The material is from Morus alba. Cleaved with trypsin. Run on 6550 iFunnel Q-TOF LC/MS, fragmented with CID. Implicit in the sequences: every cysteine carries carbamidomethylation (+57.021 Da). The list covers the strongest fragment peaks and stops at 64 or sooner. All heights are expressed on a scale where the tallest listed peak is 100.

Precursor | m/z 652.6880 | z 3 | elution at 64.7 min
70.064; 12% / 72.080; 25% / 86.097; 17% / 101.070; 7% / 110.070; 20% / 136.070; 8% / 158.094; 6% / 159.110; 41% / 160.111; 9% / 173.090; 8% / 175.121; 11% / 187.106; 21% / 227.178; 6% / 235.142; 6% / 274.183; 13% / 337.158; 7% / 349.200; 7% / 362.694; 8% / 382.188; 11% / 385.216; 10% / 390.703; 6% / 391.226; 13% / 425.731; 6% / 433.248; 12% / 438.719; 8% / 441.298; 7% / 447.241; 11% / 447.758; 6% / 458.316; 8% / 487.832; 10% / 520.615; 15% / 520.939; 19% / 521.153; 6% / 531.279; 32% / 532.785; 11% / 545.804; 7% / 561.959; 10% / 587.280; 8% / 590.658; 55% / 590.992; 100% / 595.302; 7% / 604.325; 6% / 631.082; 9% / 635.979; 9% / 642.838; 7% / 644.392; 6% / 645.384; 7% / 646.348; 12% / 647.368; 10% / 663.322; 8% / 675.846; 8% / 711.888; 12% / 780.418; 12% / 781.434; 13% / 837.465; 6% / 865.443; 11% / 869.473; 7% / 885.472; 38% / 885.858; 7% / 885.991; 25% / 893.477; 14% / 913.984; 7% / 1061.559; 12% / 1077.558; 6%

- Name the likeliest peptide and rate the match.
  {"SVPLHEVYLHHWALVR": 0.99}

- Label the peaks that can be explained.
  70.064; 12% immonium P / 72.080; 25% immonium V / 86.097; 17% immonium L/I / 101.070; 7% ? / 110.070; 20% immonium H / 136.070; 8% ? / 158.094; 6% y1-NH3 / 159.110; 41% a2 / 160.111; 9% ? / 173.090; 8% ? / 175.121; 11% y1 / 187.106; 21% b2 / 227.178; 6% ? / 235.142; 6% ? / 274.183; 13% y2 / 337.158; 7% ? / 349.200; 7% ? / 362.694; 8% ? / 382.188; 11% ? / 385.216; 10% ? / 390.703; 6% ? / 391.226; 13% y6²⁺ / 425.731; 6% ? / 433.248; 12% ? / 438.719; 8% ? / 441.298; 7% ? / 447.241; 11% ? / 447.758; 6% ? / 458.316; 8% y4 / 487.832; 10% ? / 520.615; 15% ? / 520.939; 19% ? / 521.153; 6% ? / 531.279; 32% ? / 532.785; 11% ? / 545.804; 7% ? / 561.959; 10% ? / 587.280; 8% ? / 590.658; 55% y14³⁺ / 590.992; 100% y14³⁺ M+1 / 595.302; 7% ? / 604.325; 6% ? / 631.082; 9% ? / 635.979; 9% ? / 642.838; 7% ? / 644.392; 6% y5 / 645.384; 7% ? / 646.348; 12% ? / 647.368; 10% y10²⁺ / 663.322; 8% ? / 675.846; 8% ? / 711.888; 12% y11²⁺ / 780.418; 12% y12²⁺ / 781.434; 13% y6 / 837.465; 6% ? / 865.443; 11% ? / 869.473; 7% ? / 885.472; 38% y14²⁺ / 885.858; 7% ? / 885.991; 25% ? / 893.477; 14% ? / 913.984; 7% ? / 1061.559; 12% ? / 1077.558; 6% ?